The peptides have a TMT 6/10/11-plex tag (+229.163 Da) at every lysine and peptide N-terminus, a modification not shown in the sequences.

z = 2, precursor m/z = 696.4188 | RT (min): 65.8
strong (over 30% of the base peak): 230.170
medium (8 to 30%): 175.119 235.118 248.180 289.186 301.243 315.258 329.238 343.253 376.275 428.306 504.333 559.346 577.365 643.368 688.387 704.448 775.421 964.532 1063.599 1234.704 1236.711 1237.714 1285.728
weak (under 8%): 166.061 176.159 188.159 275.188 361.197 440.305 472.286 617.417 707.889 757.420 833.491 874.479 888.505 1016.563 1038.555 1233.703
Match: VVMESLQK (almost certain)
Modified residues: only the fixed ones; Chemical formula: C56[13C]8H112N12[15N]2O17S; Mass error: -2.1 ppm; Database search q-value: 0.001; From protein: polyribonucleotide nucleotidyltransferase (PNPase, Q5U1D1); Species: Drosophila melanogaster; Residues the ladder does not order: none
Identified fragments: 230.170 is tag ion | 329.238 is b_1 | 376.275 is y_1 | 301.243 is a_1 | 428.306 is b_2 | 504.333 is y_2 | 704.448 is y_4 | 688.387 is b_4 | 1063.599 is y_7 | 964.532 is y_6 | 775.421 is b_5 | 559.346 is b_3 | 833.491 is y_5 | 617.417 is y_3 | 888.505 is b_6 | 1016.563 is b_7

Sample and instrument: The sample derives from Drosophila melanogaster. Experimental condition: run type: fraction series; strain: w1118; material: thorax (skeletal muscle), male; mixed conditions: age 1 week and 8 weeks; fraction: 3. Cleavage enzyme: trypsin. Peptides were fragmented with HCD and the spectra were recorded on Orbitrap Fusion.